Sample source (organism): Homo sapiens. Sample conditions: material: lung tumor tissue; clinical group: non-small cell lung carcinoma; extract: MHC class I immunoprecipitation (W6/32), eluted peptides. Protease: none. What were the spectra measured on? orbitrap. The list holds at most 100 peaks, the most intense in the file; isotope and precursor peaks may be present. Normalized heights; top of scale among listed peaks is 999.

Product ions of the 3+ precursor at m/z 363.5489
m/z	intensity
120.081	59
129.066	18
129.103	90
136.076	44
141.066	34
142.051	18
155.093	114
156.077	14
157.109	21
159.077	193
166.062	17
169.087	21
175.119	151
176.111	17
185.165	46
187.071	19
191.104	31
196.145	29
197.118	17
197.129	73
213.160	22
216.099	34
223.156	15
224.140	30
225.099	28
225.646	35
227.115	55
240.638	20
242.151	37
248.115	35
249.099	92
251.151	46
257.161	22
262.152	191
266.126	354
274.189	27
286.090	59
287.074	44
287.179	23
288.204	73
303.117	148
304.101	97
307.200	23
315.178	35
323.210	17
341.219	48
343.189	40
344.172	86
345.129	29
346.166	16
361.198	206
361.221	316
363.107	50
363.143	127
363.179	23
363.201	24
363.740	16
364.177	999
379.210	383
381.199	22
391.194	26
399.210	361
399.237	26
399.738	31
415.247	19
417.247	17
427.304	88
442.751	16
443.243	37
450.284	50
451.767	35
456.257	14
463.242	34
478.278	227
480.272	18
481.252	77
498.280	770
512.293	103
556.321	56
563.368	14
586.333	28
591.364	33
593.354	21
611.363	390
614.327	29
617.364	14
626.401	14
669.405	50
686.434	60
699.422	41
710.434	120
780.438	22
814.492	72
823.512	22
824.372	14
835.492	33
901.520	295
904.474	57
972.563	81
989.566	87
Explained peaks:
| m/z | ion |
|---|---|
| 274.189 | y2+ +RV |
| 361.221 | y3+ +S |
| 498.280 | y4+ +H |
| 611.363 | y5+ +L |
| 710.434 | y6+ +V |
| 823.512 | y7+ +L |
| 266.126 | b2+ +HQ |
| 379.210 | b3+ +L |
| 478.278 | b4+ +V |
| 591.364 | b5+ +L |
| 257.161 | y2-NH3+ |
| 480.272 | y4-H2O+ |
| 481.252 | y4-NH3+ |
| 240.638 | y4-H2O++ |
| 593.354 | y5-H2O+ |
| 248.115 | b2-H2O+ |
| 249.099 | b2-NH3+ |
| 361.198 | b3-H2O+ |
| 287.179 | b5-H2O++ |
| 450.284 | a4+ |
| 563.368 | a5+ |
| 185.165 | int(LV-CO) |
| 213.160 | int(LV) |
| 223.156 | int(LH-CO) |
| 225.099 | int(HS) |
| 242.151 | int(QL) |
| 251.151 | int(LH) |
| 341.219 | int(QLV) |
| 381.199 | int(HSR) |
Assignment: HQLVLHSRV (99%)
Mods: none | Elemental formula: C48H81N17O12 | Precursor mass error: -0.2 ppm | Share of listed intensity explained: 41% | Backbone bonds with an ion: 6 of 8 | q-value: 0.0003 | Observed mass: 1087.625 Da